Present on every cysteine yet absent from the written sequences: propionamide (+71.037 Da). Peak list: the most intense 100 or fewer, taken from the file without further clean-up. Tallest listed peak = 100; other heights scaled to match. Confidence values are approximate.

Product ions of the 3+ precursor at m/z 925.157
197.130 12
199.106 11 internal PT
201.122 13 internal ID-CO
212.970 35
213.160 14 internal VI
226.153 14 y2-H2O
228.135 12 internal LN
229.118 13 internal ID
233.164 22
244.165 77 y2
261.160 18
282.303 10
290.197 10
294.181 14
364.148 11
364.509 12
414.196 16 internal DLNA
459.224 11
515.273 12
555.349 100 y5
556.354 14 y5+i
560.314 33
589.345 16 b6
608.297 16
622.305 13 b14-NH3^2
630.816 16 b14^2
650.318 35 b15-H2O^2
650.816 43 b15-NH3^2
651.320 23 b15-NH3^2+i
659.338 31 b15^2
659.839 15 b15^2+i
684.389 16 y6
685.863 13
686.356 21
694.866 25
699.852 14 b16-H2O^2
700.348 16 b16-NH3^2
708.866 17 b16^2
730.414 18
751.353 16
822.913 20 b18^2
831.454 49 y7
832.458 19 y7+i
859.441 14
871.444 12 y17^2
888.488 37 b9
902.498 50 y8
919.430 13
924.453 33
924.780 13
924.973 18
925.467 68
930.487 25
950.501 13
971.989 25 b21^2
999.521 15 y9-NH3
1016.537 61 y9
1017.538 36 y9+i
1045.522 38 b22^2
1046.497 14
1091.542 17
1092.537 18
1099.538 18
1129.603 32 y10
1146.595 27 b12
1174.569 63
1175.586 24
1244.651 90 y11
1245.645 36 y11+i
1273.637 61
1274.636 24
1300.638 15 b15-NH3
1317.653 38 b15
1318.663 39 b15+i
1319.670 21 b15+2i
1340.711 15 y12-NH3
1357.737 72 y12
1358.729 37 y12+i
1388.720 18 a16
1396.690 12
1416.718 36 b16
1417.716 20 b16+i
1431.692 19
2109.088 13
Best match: LAGPHLGLESGNGGGVIDLNAFEPTLPK
Match probability: 99%
Modified residues: none
Molecular formula: C124H197N33O39
Calculated mass: 2772.4446 Da
Intensity explained: 64%
Backbone bonds with an ion: 15 of 27
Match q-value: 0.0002
Observed mass: 2772.449 Da
Order taken from the database: L1-L6, G7-E9, S10-G11, P24-L26, P27-K28

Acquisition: Sample from Bos taurus. Experimental condition: strain: German Holstein; material: kidney cortex and medulla; medium: total mixed ration, 15% crude protein. Enzymatic digestion was performed using trypsin. Tandem mass spectra were obtained on Q Exactive HF.